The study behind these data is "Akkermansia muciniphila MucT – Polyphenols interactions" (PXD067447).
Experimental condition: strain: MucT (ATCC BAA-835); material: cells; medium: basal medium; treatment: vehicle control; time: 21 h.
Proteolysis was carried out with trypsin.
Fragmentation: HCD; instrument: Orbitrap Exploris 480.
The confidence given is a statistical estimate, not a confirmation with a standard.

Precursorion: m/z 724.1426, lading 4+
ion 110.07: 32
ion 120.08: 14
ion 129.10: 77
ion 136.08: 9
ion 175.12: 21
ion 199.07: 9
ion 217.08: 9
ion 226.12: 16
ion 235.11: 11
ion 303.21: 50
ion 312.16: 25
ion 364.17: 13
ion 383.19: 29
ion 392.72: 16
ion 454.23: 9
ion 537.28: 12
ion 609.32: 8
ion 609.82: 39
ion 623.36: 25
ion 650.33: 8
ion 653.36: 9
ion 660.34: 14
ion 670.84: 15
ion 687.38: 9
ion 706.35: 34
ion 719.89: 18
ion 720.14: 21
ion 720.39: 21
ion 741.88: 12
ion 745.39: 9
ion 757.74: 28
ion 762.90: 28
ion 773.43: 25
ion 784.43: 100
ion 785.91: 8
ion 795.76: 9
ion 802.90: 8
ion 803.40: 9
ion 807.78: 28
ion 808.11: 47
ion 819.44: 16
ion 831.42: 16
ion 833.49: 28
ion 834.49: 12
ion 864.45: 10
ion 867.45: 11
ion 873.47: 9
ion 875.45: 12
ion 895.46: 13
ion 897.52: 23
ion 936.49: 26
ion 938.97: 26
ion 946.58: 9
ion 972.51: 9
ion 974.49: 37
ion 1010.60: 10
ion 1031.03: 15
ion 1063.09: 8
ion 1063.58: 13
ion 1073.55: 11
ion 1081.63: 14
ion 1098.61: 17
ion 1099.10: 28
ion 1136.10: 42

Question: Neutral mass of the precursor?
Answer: The calculation (m/z − 1.00728) × 4 returns 2892.541 Da.

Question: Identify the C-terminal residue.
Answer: Arginine (R).

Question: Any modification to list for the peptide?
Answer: None to report.

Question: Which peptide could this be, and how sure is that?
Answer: KFSFLPIIASGKDTCVLHYIQNDKR
Match probability: 0.99

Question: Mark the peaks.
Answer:
m/z 175.12: y1 +R
m/z 303.21: y2 +K
m/z 660.34: y5 +QND
m/z 773.43: y6 +I
m/z 936.49: y7 +Y
m/z 1073.55: y8 +H
m/z 537.28: y8^2+
m/z 745.39: y12^2+
m/z 802.90: y13^2+ +D
m/z 895.46: y15^2+ +GK
m/z 938.97: y16^2+ +S
m/z 974.49: y17^2+ +A
m/z 1031.03: y18^2+ +I
m/z 1136.10: y20^2+ +PI
m/z 757.74: y20^3+
m/z 873.47: y23^3+ +SFL
m/z 623.36: b5
m/z 833.49: b7 +PI
m/z 946.58: b8 +I
m/z 653.36: b18^3+
m/z 864.45: b23^3+
m/z 719.89: p-17^4+
m/z 110.07: imm. H
m/z 120.08: imm. F
m/z 136.08: imm. Y
m/z 720.14: p-17^4+ M+1
m/z 720.39: p-17^4+ M+2
Likely also present: ESLAAPQAGDVVHQLSHAAIIPSSLQPR [z=4] - b2 217.08, y6 687.38, y7 784.43, y8 897.52, y9 1010.60